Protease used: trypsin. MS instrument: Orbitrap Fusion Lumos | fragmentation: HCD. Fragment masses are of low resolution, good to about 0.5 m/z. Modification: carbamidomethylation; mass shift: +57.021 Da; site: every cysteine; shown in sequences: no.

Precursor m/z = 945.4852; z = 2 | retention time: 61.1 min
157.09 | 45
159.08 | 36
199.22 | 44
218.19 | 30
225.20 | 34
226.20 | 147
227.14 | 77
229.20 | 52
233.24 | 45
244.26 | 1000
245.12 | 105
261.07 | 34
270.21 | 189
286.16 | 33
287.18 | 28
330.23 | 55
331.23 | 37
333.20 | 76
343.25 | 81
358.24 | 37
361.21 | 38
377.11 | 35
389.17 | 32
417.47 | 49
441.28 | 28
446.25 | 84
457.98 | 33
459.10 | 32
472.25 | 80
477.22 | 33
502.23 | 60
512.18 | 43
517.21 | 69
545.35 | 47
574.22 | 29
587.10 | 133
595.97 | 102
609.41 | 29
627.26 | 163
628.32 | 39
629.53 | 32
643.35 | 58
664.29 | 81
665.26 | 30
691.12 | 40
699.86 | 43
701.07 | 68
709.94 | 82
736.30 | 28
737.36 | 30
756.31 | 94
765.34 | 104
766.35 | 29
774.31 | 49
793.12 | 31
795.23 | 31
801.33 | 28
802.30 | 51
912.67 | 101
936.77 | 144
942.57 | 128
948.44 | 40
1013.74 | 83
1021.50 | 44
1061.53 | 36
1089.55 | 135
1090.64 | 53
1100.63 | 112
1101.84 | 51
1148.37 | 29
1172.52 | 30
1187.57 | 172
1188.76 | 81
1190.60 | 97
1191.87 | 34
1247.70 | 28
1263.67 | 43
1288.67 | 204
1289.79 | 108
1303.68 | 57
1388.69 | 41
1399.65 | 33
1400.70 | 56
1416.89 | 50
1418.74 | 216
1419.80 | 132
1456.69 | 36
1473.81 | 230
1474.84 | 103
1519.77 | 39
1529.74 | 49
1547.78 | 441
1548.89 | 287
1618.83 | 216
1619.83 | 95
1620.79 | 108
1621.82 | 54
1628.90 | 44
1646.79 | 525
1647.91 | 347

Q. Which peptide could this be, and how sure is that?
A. ERLLDEWFTLDEVPK, very high

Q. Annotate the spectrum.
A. 159.08 = W immonium, 226.20 = y2-H2O, 244.26 = y2, 286.16 = b2, 343.25 = y3, 472.25 = y4, 512.18 = b4, 587.10 = y5 or b9-H2O 2+, 595.97 = b9 2+, 609.41 = b5-H2O, 627.26 = b5, 628.32 = b5 iso1, 709.94 = b11 2+, 756.31 = b6, 801.33 = y7, 936.77 = precursor-H2O 2+, 942.57 = b7, 948.44 = y8, 1061.53 = a8, 1089.55 = b8, 1090.64 = b8 iso1, 1172.52 = b9-H2O, 1190.60 = b9, 1263.67 = y10, 1303.68 = b10, 1400.70 = b11-H2O, 1418.74 = b11, 1419.80 = b11 iso1, 1473.81 = y12-H2O, 1474.84 = y12-H2O iso1, 1519.77 = a12, 1529.74 = b12-H2O, 1547.78 = b12, 1548.89 = b12 iso1, 1618.83 = a13, 1628.90 = b13-H2O, 1646.79 = b13, 1647.91 = b13 iso1